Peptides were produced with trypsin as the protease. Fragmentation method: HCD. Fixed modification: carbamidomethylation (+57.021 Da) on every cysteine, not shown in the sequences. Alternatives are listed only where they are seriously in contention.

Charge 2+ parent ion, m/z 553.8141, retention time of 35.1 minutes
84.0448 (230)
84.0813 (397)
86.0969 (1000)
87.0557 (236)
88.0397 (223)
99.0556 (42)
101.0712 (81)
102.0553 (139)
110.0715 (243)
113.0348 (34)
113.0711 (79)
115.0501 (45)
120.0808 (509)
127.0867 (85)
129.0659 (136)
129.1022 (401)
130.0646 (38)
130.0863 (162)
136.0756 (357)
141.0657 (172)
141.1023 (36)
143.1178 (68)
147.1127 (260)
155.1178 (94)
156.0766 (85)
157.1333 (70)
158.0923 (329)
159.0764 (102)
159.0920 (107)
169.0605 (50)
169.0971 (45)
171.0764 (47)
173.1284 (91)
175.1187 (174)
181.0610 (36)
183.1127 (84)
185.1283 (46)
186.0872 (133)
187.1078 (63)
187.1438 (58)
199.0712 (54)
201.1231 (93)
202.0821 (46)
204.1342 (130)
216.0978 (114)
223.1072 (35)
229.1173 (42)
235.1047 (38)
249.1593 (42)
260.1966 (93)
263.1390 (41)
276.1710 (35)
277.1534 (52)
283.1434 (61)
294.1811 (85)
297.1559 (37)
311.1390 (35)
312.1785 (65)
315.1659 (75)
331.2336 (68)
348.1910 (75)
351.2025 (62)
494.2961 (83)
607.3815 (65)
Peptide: NANSIIYALK, 45%; NANSILYALK, 45%
I/L variants: identical fragment masses.
Neutral mass: 1105.614 Da
What each peak is for the first candidate:
84.0448 (230) ?
84.0813 (397) imm K-NH3
86.0969 (1000) imm L/I
87.0557 (236) a1
88.0397 (223) ?
99.0556 (42) ?
101.0712 (81) ?
102.0553 (139) ?
110.0715 (243) ?
113.0348 (34) ?
113.0711 (79) ?
115.0501 (45) ?
120.0808 (509) ?
127.0867 (85) ?
129.0659 (136) ?
129.1022 (401) y1-H2O
130.0646 (38) ?
130.0863 (162) y1-NH3
136.0756 (357) imm Y
141.0657 (172) ?
141.1023 (36) ?
143.1178 (68) ?
147.1127 (260) y1
155.1178 (94) ?
156.0766 (85) ?
157.1333 (70) ?
158.0923 (329) a2
159.0764 (102) ?
159.0920 (107) ?
169.0605 (50) b2-NH3
169.0971 (45) ?
171.0764 (47) ?
173.1284 (91) ?
175.1187 (174) ?
181.0610 (36) ?
183.1127 (84) ?
185.1283 (46) ?
186.0872 (133) b2
187.1078 (63) ?
187.1438 (58) ?
199.0712 (54) ?
201.1231 (93) ?
202.0821 (46) ?
204.1342 (130) ?
216.0978 (114) ?
223.1072 (35) ?
229.1173 (42) ?
235.1047 (38) ?
249.1593 (42) ?
260.1966 (93) y2
263.1390 (41) ?
276.1710 (35) ?
277.1534 (52) ?
283.1434 (61) ?
294.1811 (85) ?
297.1559 (37) int NSI-H2O
311.1390 (35) ?
312.1785 (65) ?
315.1659 (75) int NSI
331.2336 (68) y3
348.1910 (75) int IYA
351.2025 (62) ?
494.2961 (83) y4
607.3815 (65) y5